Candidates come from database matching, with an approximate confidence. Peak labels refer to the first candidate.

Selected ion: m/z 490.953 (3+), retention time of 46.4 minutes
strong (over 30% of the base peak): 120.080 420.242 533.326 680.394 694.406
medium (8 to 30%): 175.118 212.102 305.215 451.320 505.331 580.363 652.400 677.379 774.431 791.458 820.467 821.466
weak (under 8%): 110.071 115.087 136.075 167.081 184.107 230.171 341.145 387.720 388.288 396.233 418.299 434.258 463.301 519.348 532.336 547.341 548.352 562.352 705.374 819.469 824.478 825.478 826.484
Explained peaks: 120.080 immonium F; 184.107 int(PN-CO); 212.102 int(PN); 305.215 whole tag; 341.145 int(PNE); 387.720 y(4)-NH3++; 396.233 y(4)++; 420.242 b(1)+; 451.320 y(1)+; 505.331 a(2)+; 533.326 b(2)+; 562.352 y(2)-H2O+; 580.363 y(2)+; 652.400 a(3)+; 677.379 y(3)-NH3+; 680.394 b(3)+; 694.406 y(3)+; 774.431 y(4)-NH3+; 791.458 y(4)+
Rank 1: [TMTpro]-DIFPNEK[TMTpro], 99%
Elemental formula: C55[13C]14H109N11[15N]4O19
Intensity explained: 83%
Bonds covered: 6 of 6
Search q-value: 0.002

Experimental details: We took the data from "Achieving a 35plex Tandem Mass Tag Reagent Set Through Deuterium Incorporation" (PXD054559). This one is from Homo sapiens. Enzyme used for proteolysis: trypsin. Fragmentation method: HCD.